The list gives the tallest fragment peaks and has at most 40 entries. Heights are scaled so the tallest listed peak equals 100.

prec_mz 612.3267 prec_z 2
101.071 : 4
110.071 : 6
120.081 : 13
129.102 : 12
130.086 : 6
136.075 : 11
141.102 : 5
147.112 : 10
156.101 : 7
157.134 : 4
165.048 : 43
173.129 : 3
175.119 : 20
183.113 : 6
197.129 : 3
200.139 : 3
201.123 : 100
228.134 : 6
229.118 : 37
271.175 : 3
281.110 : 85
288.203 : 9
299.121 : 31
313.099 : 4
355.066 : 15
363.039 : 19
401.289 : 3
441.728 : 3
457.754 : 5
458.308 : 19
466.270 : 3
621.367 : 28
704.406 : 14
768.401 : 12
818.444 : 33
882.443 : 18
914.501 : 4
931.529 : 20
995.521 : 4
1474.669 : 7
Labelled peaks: immonium Y (136.075) | y1+ (175.119) | int(LN-CO) (200.139) | a2+ (201.123) | int(LN) (228.134) | b2+ (229.118) | y2-NH3+ (271.175) | y2+ (288.203) | y3+ (401.289) | y7++ (441.728) | y4+ (458.308) | y5+ (621.367) | y6-CH4SO+ (704.406) | y6+ (768.401) | y7-CH4SO+ (818.444) | y7+ (882.443) | y8-CH4SO+ (931.529) | y8+ (995.521)
Peptide: DILNM[Oxidation]YGLLR - secure, 99%
Precursor mass error: +0.7 ppm | Bonds covered: 8 of 9 | Neutral mass: 1222.639 Da | Residues whose order the peaks leave open: D1-I2

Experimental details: The origin of the sample is Saccharomycopsis capsularis. The sample: strain: NRRL Y-17639; genotype: tRNA-Leu(CAG) deletion; material: cells; medium: YPD agar; time: 3 days vegetative growth. The proteins were cleaved with trypsin. Analysis was carried out on Q Exactive. Processing: isotope clusters collapsed and converted to charge 1; other peaks left as measured.